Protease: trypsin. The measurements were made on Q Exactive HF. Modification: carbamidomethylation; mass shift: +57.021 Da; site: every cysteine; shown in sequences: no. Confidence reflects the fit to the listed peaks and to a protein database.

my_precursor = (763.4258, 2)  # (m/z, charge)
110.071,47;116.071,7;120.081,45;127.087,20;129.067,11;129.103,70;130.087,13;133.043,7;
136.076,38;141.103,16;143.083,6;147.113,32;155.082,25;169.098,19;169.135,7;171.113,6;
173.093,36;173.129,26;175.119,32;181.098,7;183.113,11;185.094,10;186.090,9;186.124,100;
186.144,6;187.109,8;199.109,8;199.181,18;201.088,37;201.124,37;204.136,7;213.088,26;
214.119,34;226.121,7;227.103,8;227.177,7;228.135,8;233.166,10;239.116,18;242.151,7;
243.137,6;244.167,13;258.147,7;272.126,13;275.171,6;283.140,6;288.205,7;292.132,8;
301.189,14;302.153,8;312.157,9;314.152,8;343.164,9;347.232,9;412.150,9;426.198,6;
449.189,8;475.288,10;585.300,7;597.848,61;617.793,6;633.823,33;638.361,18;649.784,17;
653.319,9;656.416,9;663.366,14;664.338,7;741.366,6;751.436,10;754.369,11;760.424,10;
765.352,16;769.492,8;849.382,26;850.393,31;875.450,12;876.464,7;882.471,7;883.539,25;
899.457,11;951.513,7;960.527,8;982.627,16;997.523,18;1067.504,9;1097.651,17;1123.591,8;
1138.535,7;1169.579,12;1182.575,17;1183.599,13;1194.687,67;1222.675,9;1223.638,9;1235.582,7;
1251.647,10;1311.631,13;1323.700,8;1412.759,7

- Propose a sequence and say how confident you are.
  ISMPDVNLNLKGPK, secure

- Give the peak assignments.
  129.103 = y1-18, 130.087 = y1-17, 147.113 = y1, 173.129 = a2, 183.113 = b2-18, 201.124 = b2, 244.167 = y2, 301.189 = y3, 312.157 = internal-PDV, 314.152 = b3-18, 426.198 = internal-PDVN, 597.848 = y11^2, 656.416 = y6, 663.366 = y12^2, 769.492 = y7, 883.539 = y8, 1194.687 = y11, 1412.759 = y13

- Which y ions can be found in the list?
  y1, y2, y3, y6, y7, y8, y11, y12 and y13.

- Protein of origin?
  Neuroblast differentiation-associated protein AHNAK (AHNAK, Q09666), residues 2184 to 2197.

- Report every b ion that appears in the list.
  b2.

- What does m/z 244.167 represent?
  The peak at m/z 244.167 comes from y2, that is, the last 2 residues (PK), charge 1+.